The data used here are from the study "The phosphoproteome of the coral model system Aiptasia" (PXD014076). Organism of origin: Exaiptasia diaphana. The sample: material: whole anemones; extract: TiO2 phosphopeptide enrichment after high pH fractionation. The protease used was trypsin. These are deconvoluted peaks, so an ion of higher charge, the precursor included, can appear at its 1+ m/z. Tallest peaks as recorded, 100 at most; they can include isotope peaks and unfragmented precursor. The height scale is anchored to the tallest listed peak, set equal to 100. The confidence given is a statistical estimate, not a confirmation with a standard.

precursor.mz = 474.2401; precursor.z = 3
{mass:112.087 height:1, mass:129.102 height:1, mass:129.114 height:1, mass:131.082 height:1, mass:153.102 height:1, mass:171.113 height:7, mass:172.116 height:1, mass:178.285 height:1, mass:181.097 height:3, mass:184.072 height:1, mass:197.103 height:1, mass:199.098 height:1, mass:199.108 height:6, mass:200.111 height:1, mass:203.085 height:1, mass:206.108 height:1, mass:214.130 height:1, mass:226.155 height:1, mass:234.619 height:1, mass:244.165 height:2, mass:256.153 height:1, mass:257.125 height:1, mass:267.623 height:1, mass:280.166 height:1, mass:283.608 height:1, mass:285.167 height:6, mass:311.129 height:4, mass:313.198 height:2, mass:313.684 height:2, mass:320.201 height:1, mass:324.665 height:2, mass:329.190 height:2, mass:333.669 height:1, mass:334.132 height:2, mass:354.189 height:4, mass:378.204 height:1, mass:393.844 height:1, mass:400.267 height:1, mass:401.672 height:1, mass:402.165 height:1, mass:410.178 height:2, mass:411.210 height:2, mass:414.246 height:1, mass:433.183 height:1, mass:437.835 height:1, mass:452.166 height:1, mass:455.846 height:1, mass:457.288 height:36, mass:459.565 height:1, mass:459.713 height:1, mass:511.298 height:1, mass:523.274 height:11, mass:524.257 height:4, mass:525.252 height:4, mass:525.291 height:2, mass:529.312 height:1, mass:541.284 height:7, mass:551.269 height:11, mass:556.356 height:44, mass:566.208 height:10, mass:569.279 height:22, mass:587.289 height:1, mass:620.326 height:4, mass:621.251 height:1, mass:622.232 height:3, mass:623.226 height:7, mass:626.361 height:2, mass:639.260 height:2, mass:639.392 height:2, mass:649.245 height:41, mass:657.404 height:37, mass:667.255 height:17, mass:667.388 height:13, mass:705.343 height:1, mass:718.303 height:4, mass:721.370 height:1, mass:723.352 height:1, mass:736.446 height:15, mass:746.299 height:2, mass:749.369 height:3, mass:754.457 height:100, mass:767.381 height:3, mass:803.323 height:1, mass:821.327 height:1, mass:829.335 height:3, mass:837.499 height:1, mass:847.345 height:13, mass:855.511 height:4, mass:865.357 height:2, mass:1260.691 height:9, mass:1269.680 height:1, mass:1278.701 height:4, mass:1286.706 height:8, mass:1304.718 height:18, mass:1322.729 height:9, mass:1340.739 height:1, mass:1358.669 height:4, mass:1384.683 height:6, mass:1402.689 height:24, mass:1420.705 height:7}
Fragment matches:
* 244.17 = y2 +PK
* 400.27 = y3 +R
* 457.29 = y4 +G
* 556.36 = y5 +V
* 657.40 = y6 +T
* 754.46 = y7 +P
* 855.51 = y8 +T
* 285.17 = b2 +RQ
* 452.17 = b3 +S(ph)
* 566.21 = b5 +GG
* 283.61 = b5++
* 667.26 = b6 +T
* 334.13 = b6++
* 865.36 = b8 +PT
* 433.18 = b8++
* 129.10 = y1-H2O
* 226.16 = y2-H2O
* 639.39 = y6-H2O
* 320.20 = y6-H2O++
* 736.45 = y7-H2O
* 837.50 = y8-H2O
* 354.19 = b3-H3PO4
* 411.21 = b4-H3PO4
* 206.11 = b4-H3PO4++
* 234.62 = b5-H3PO4++
* 569.28 = b6-H3PO4
* 649.25 = b6-H2O
* 746.30 = b7-H2O
* 333.67 = b7-H3PO4++
* 767.38 = b8-H3PO4
* 847.35 = b8-H2O
* 129.11 = a1
* 639.26 = a6
* 1420.71 = parent
* 171.11 = TP-CO internal
* 181.10 = TP-H2O internal
* 199.11 = TP internal
* 214.13 = GR internal
* 313.20 = VGR internal
* 414.25 = TVGR internal
* 511.30 = PTVGR internal
* 112.09 = immonium R-NH3
* 172.12 = TP-CO internal isotope
* 200.11 = TP internal isotope
Sequences that fit:
1. RQS(ph)GGTPTVGRPK (0.99)
Calculated mass: 1419.6984 Da
Precursor mass error: +0.1 ppm
Matched intensity: 68%
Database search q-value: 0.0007
Residues whose order the peaks leave open: R1-Q2, P12-K13